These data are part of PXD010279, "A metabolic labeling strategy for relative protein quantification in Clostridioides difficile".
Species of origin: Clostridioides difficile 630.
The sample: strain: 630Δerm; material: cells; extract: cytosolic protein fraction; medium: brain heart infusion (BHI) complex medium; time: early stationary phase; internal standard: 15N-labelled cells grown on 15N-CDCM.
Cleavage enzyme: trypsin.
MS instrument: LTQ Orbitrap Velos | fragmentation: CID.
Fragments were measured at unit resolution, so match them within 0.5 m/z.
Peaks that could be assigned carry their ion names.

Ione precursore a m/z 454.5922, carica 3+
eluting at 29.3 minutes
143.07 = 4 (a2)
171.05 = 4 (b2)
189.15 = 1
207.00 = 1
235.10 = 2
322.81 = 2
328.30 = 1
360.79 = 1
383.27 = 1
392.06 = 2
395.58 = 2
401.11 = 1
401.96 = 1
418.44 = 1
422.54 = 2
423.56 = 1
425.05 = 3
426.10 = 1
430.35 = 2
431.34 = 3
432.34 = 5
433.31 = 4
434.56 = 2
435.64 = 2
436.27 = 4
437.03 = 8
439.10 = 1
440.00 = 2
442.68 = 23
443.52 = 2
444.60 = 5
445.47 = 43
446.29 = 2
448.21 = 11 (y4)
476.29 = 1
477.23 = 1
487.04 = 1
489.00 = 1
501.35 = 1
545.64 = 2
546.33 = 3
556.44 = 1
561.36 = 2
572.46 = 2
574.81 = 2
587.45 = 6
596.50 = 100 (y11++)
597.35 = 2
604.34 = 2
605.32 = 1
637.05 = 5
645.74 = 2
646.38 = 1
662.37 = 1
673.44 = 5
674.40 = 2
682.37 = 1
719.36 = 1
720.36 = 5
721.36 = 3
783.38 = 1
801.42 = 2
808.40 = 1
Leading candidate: AVTNADKTITSIK
Reliability: 99%
Explained intensity: 38%
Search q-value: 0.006
Protein: Chaperone protein DnaK (dnaK, Q182E8)
Protein positions: 58-70
Neutral mass: 1360.755 Da